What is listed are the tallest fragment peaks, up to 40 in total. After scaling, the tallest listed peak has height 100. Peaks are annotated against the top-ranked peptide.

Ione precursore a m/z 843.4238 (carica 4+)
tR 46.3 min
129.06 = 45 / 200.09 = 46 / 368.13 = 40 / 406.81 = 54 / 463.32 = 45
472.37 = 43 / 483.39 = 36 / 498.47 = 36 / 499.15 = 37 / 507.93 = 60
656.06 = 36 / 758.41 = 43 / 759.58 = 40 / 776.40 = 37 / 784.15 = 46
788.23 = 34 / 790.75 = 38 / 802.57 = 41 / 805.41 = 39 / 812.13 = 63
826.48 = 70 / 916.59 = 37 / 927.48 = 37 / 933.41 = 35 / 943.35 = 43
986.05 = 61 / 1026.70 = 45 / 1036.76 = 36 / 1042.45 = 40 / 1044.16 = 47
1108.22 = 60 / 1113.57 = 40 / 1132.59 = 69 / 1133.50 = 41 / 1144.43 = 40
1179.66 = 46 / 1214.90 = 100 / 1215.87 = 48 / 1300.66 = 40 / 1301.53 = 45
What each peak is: y1-H2O (129.06), b2 (200.09), y7 (805.41), y8 (933.41), b10 (943.35), y20²⁺ (1044.16), y21²⁺ (1108.22), y10 (1132.59), y10 M+1 (1133.50), y24²⁺ (1214.90), y12 (1300.66)
Suggested sequence: QAAASATQTIAAAQNAASSNKNPAAQQQLVQSCK (prob. 0.60)
Observed mass: 3369.666 Da

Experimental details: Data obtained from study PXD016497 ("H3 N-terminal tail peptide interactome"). The sample comes from Xenopus laevis. Experimental condition: material: egg extract; extract: biotinylated H3.3 N-terminal tail peptide pull-down, streptavidin beads. The protease used was trypsin. Acquired on Orbitrap Fusion with HCD. The fragment scans are low resolution (about ±0.5 m/z).